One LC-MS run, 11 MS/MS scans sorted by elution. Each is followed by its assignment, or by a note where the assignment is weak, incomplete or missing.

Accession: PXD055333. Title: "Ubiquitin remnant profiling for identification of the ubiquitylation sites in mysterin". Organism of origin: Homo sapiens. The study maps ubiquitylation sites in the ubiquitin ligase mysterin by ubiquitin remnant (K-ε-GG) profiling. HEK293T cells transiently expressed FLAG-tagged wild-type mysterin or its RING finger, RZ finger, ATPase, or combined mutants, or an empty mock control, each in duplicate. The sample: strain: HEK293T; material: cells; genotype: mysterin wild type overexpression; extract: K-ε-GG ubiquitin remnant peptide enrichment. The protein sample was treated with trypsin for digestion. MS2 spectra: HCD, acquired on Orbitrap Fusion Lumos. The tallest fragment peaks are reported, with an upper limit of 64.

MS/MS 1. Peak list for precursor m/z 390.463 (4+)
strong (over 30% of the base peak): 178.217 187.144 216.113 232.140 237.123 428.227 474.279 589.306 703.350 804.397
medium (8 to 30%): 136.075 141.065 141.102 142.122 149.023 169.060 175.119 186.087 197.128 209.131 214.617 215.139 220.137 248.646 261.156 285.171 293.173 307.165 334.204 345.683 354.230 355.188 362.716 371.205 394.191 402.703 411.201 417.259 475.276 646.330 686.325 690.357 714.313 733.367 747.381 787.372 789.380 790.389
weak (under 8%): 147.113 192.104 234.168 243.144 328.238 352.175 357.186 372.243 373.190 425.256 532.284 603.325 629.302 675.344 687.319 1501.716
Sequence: ANK(gg)ITITNDK(gg)GR, probability 0.90
Monoisotopic mass: 1557.8223 Da | Precursor neutral mass: 1557.823 Da | Residues whose order the peaks leave open: A1-N2, I4-I6
Interpreted peaks:
169.060	b2-NH3
175.119	y1
186.087	b2
187.144	int(IT-CO)
197.128	int(IT-H2O)
214.617	b3++
215.139	int(IT)
232.140	y2
352.175	y5++
357.186	int(NK(gg))
394.191	y6-NH3++
402.703	y6++
411.201	b3-NH3
428.227	b3
474.279	y3
589.306	y4
686.325	y5-NH3
703.350	y5
787.372	y6-NH3
804.397	y6

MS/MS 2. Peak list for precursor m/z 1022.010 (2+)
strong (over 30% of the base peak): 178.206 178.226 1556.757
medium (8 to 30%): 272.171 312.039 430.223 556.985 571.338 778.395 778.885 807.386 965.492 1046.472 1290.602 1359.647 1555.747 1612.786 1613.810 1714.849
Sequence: GSAITGPVAK(gg)EC(cam)ADLWPR as its M+1 isotope, probability 0.90
Monoisotopic mass: 2041.0051 Da | Protein's organism: Homo sapiens | Precursor neutral mass: 2042.005 Da (M+1 peak) | Residues whose order the peaks leave open: G1-T5, P7-V8, A9-K10, E11-D14, L15-W16, P17-R18
Interpreted peaks:
272.171	y2
430.223	b5
571.338	y4
778.395	y12++
1046.472	y8
1359.647	y10
1555.747	y12
1556.757	y12 isotope
1612.786	y13

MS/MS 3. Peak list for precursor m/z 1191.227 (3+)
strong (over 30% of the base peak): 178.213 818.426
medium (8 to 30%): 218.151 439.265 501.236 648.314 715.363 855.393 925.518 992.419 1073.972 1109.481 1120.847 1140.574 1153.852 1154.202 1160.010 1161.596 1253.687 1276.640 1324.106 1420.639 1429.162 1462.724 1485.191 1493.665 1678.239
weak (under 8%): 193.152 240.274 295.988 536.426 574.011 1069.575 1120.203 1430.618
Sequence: LTK(gg)EEPLSQITAYC(cam)NSC(cam)WDTK(gg)GLEDSVAK, probability 0.90
Monoisotopic mass: 3570.6607 Da | Protein's organism: Homo sapiens | Precursor neutral mass: 3570.659 Da | Residues whose order the peaks leave open: L1-E4, P6-L7, S8-Q9, C14-N15, S16-C17, T20-K21, G22-L23, E24-V27, A28-K29
Interpreted peaks:
218.151	y2
439.265	b3-H2O
648.314	y6
715.363	b5
818.426	y8
855.393	y14++
992.419	y16++
1073.972	y17++
1109.481	y18++
1140.574	b9
1160.010	y19++
1161.596	y10
1253.687	b10
1276.640	y11
1324.106	y22++
1420.639	y24-NH3++
1429.162	y24++
1462.724	y12
1485.191	y25-NH3++
1493.665	y25++

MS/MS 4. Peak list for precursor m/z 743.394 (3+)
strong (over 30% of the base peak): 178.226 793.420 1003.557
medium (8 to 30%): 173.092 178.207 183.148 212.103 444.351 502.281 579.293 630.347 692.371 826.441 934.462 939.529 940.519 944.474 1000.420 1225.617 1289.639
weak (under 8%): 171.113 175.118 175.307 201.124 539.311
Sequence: AENGK(gg)LVIN(deam)GNPITIFQER, probability 0.65 or AENGK(gg)LVINGN(deam)PITIFQER, probability 0.25
Protein's organism: Homo sapiens | Precursor neutral mass: 2227.160 Da
Interpreted peaks for the first candidate:
173.092	a2
175.118	y1
212.103	int(NP)
502.281	y8++
579.293	y4
692.371	y5
793.420	y6
826.441	b7
939.529	b8
1003.557	y8
1225.617	b11
1289.639	y11

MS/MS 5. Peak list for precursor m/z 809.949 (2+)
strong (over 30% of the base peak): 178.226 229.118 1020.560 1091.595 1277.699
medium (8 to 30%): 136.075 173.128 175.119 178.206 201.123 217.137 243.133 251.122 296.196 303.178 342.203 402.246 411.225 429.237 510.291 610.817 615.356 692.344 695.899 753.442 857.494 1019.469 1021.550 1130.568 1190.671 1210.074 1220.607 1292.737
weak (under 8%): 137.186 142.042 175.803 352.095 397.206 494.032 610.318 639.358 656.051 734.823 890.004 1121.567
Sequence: N(deam)LLSVAYKNVVGGQR, probability 0.98
Monoisotopic mass: 1617.8839 Da | Protein's organism: Homo sapiens | Precursor neutral mass: 1617.883 Da | Residues whose order the peaks leave open: N1-L2, K8-N9, V10-G13
Interpreted peaks:
136.075	Imm-Y
175.119	y1
201.123	a2
229.118	b2
303.178	y2
342.203	b3
411.225	b4-H2O
429.237	b4
510.291	b5-H2O
615.356	y6
639.358	y12++
695.899	y13++
857.494	y8
1020.560	y9
1091.595	y10
1190.671	y11
1277.699	y12

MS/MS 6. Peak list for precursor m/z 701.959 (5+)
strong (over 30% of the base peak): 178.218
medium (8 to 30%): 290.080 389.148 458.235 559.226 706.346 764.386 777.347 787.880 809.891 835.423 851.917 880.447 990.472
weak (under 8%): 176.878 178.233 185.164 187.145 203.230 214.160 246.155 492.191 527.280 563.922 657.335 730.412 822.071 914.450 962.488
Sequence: VITFHK(gg)KEPFELEAFYTNLHEVPYPDAR as its M+1 isotope, probability 0.35 or VITFHKK(gg)EPFELEAFYTNLHEVPYPDAR as its M+1 isotope, probability 0.25
The site of the modification is ambiguous.
Precursor neutral mass: 3504.759 Da (M+1 peak)
Interpreted peaks for the first candidate:
185.164	a2
246.155	y2
458.235	y4
706.346	y12++
787.880	y13++

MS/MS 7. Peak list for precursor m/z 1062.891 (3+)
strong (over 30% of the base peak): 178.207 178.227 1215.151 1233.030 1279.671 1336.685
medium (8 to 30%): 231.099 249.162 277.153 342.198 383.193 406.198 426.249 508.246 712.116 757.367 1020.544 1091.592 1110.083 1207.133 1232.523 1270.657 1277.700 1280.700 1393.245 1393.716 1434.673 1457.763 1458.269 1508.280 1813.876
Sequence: AVTELNEPLSNEDRNLLSVAYK(gg)NVVGAR as its M+1 isotope, probability 0.90
Monoisotopic mass: 3184.6477 Da | Protein's organism: Homo sapiens | Precursor neutral mass: 3185.651 Da (M+1 peak) | Residues whose order the peaks leave open: A1-V2, P8-L9, S10-L17, S18-V19, Y21-R28
Interpreted peaks:
231.099	int(TE)
383.193	b4-H2O
757.367	b7
1020.544	y8
1091.592	y9
1110.083	y19++
1215.151	y21++
1270.657	y22-H2O++
1277.700	y11
1279.671	y22++
1336.685	y23++
1393.245	y24++
1457.763	y25++
1458.269	y25++ isotope
1508.280	y26++

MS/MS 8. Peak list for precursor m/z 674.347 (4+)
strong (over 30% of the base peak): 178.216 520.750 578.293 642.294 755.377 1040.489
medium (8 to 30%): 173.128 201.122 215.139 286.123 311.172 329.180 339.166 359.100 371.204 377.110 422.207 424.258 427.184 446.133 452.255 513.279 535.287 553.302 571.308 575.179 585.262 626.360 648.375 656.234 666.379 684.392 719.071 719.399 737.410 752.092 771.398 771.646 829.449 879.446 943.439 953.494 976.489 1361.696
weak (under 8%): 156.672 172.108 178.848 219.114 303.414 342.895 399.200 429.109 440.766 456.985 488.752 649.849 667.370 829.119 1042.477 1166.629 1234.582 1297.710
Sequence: EGGLLTLAGAK(gg)AALDGTPGMIGYGM(ox)AK as its M+1 isotope, probability 0.90
Monoisotopic mass: 2692.3564 Da | Protein's organism: Homo sapiens | Precursor neutral mass: 2693.359 Da (M+1 peak) | Residues whose order the peaks leave open: E1-T6, A8-T17, G19-M20, G24-K27
Interpreted peaks:
201.122	y2-NH3
286.123	int(PGM)
339.166	b4-H2O
371.204	int(GAK(gg))
422.207	y4
452.255	b5-H2O
488.752	y10-CH4SO++
520.750	y10++
553.302	b6-H2O
571.308	b6
578.293	y6-CH4SO
585.262	y5
642.294	y6
666.379	b7-H2O
684.392	b7
737.410	b8-H2O
755.377	y7
879.446	y9-CH4SO
943.439	y9
976.489	y10-CH4SO
1040.489	y10

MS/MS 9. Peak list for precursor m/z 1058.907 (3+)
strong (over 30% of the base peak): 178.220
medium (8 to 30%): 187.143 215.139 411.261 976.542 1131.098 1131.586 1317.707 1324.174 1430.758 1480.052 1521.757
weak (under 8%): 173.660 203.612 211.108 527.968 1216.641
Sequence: no peptide assigned
Precursor neutral mass: 3173.699 Da

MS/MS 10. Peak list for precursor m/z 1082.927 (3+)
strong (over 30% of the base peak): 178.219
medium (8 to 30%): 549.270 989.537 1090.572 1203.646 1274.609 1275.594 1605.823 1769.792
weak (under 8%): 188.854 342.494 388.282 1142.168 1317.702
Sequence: GVSPEPIHLK(gg)IFSPNVVNLTLVDLPGM(ox)TK as its M+1 isotope, probability 0.50 or GVSPEPIHLK(gg)IFSPNVVNLTLVDLP(ox)GMTK as its M+1 isotope, probability 0.10
The site of the modification is ambiguous.
Precursor neutral mass: 3245.759 Da (M+1 peak)
Interpreted peaks for the first candidate:
549.270	y5
989.537	y9
1090.572	y10
1203.646	y11
1317.702	y12

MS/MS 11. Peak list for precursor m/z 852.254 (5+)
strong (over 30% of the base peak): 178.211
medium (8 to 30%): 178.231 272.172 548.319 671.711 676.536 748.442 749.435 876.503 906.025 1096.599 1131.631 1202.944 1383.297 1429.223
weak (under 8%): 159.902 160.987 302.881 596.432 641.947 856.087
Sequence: TGK(gg)PLSVELGPGIMGAIFDGIQRPLSDISSQTQSIYIPR as its M+1 isotope, probability 0.60
Precursor neutral mass: 4256.234 Da (M+1 peak)
Interpreted peaks:
272.172	y2
548.319	y4
748.442	y6
876.503	y7
1096.599	b10